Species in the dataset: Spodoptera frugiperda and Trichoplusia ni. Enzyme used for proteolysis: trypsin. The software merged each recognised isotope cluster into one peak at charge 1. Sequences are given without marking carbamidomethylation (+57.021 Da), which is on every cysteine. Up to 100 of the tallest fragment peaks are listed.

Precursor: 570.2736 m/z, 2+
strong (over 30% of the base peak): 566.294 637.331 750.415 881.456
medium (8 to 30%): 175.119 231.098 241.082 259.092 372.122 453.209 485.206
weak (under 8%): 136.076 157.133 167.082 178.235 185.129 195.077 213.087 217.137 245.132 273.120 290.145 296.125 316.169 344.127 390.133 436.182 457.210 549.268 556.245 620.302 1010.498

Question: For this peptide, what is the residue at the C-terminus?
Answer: R = arginine.

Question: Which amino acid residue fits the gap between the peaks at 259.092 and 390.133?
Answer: Subtraction gives 131.041, which matches the residue mass of methionine (M) (131.040).

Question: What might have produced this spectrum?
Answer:
  EEMLALYDR [high, 99%]

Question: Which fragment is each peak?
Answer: 136.076 imm. Y | 157.133 LA-CO internal | 175.119 y1 | 185.129 LA internal | 217.137 ML-CO internal | 231.098 a2 | 241.082 b2-H2O | 245.132 ML internal | 259.092 b2 | 273.120 y2-NH3 | 290.145 y2 | 316.169 MLA internal | 372.122 b3-H2O | 390.133 b3 | 436.182 y3-NH3 | 453.209 y3 | 485.206 b4-H2O | 549.268 y4-NH3 | 556.245 b5-H2O | 566.294 y4 | 620.302 y5-NH3 | 637.331 y5 | 750.415 y6 | 881.456 y7 | 1010.498 y8

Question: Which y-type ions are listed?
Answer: y1, y2, y3, y4, y5, y6, y7 and y8.